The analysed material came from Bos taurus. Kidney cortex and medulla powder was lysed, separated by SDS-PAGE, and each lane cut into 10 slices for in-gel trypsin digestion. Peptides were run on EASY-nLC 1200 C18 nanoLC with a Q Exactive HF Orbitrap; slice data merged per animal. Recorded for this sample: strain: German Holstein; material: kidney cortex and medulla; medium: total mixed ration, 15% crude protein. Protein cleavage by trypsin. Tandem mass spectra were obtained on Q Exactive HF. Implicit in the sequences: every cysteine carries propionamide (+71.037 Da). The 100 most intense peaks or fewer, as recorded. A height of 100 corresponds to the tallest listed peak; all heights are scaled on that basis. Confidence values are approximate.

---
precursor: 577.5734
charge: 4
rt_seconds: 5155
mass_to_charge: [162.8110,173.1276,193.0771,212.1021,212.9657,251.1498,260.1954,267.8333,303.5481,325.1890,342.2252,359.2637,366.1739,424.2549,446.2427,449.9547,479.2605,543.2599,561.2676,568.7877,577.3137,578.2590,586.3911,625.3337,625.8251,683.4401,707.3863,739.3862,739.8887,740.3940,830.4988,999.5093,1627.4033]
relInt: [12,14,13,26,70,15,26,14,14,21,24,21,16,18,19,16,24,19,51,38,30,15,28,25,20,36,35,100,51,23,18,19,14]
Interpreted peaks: int PN at 212.1021, int HL at 251.1498, y_2+ at 260.1954, y_6++ at 342.2252, y_3+ at 359.2637, int EVH at 366.1739, int PNIV at 424.2549, b_4+ at 446.2427, int LEVH at 479.2605, b_5-H2O+ at 543.2599, b_5+ at 561.2676, b_10++ at 568.7877, y_5+ at 586.3911, b_11++ at 625.3337, y_6+ at 683.4401, b_13++ at 739.3862, b_13++ isotope at 739.8887, b_13++ 2nd isotope at 740.3940, y_7+ at 830.4988, b_9+ at 999.5093
Likeliest peptide: KGM[+15.9949]LDPLEVHLLDFPNIVIK
Chance of being right: 99%
Modifications: oxidation on M3
Chemical formula: C107H175N25O29S
Theoretical neutral mass: 2306.2708 Da
Error: -2.7 ppm
Explained intensity: 67%
Taxon: Bos taurus
Precursor neutral mass: 2306.264 Da
Order taken from the database: K1-L4, P6-V9, L12-D13, N16-I17, I19-K20